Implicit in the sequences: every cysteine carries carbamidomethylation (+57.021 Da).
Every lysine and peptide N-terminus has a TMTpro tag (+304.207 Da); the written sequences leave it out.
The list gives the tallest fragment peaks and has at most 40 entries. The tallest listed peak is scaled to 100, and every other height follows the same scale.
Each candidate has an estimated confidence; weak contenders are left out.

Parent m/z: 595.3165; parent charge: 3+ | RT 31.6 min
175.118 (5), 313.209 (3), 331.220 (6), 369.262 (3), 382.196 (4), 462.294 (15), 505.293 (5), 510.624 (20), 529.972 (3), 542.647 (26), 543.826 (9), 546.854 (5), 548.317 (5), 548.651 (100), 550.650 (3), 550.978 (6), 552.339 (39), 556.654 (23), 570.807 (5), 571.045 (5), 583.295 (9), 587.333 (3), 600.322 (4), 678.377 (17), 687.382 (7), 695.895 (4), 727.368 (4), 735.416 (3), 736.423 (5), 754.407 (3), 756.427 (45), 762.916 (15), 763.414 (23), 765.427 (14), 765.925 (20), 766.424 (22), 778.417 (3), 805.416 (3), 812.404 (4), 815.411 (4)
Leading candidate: KGEYS(+79.97)AERR
Match probability: 98%
Other candidates: none found
Elemental formula: C61[13C]14H125N18[15N]4O25P | Calculated mass: 1782.9275 Da | Explained intensity: 23% | Backbone bonds with an ion: 5 of 8 | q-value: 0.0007 | Protein match: RNA-binding protein, putative (PF3D7_1004400, Q8IJZ3) | Precursor neutral mass: 1782.928 Da
Identified fragments: y1 = 175.12, y2-H2O = 313.21, y2 = 331.22, b1^2 = 369.26, y6-H3PO4^2 = 382.20, b3^2 = 462.29, b4^2 = 543.83, y5-H3PO4 = 600.32, b7-H3PO4^2 = 678.38, b7^2 = 727.37, b8-H3PO4^2 = 756.43, b8^2 = 805.42

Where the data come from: Taxon: Plasmodium falciparum 3D7. The sample: strain: 3D7; material: schizonts; treatment: compound 2 for 2 h then washout for 15 min; extract: phosphopeptides (SMOAC TiO2 and Fe-NTA), high pH reversed-phase fraction; tmt mix: PKG-GFP control, pkg T695A and pkg T695E lines (rapamycin treated), 3 biological x 2 technical replicates; fraction: 4. enzyme=trypsin. Note that the data were acquired on Orbitrap Eclipse with CID fragmentation.